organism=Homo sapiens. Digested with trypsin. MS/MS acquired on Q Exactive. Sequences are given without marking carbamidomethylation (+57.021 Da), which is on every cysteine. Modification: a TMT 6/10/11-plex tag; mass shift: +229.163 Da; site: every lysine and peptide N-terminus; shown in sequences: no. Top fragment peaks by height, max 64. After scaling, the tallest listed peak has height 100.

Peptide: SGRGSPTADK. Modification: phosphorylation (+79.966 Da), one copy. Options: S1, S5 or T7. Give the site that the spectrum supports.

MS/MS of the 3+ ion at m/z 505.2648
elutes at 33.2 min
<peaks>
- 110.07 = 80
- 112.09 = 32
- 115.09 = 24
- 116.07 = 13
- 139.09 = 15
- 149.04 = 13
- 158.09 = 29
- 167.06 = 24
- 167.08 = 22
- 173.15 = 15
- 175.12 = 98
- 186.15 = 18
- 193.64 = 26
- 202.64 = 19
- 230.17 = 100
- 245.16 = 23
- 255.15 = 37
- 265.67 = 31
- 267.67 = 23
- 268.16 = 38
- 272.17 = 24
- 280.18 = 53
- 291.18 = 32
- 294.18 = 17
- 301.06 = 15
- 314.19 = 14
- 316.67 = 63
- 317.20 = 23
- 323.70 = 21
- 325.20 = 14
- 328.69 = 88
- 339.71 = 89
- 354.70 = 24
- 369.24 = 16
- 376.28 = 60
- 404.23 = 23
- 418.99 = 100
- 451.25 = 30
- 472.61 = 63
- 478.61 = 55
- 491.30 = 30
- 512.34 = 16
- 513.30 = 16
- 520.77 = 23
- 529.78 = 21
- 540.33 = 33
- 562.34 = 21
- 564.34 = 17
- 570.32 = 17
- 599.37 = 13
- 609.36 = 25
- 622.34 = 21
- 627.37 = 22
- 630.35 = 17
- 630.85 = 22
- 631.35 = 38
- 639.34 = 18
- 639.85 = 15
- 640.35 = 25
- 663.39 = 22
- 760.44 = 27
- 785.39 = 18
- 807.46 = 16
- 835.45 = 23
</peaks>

The modification sits at S5, so the peptide is SGRGS[Phospho]PTADK. Checked against y4 at 663.39 and y5 at 760.44: S5 fits, no fit for T7. S5 accounts for b3^2 at 265.67, b4^2 at 294.18 and b1 at 317.20, which S1 cannot do.

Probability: 0.99
Peak annotations: {"112.09": "immonium R-NH3", "230.17": "cleaved tag", "265.67": "b3^2", "294.18": "b4^2", "317.20": "b1", "328.69": "b5-H3PO4^2", "376.28": "y1", "472.61": "precursor-H3PO4^3", "491.30": "y2", "513.30": "b3-NH3", "520.77": "b9-H3PO4^2", "562.34": "y3", "570.32": "b4-NH3", "663.39": "y4", "760.44": "y5"}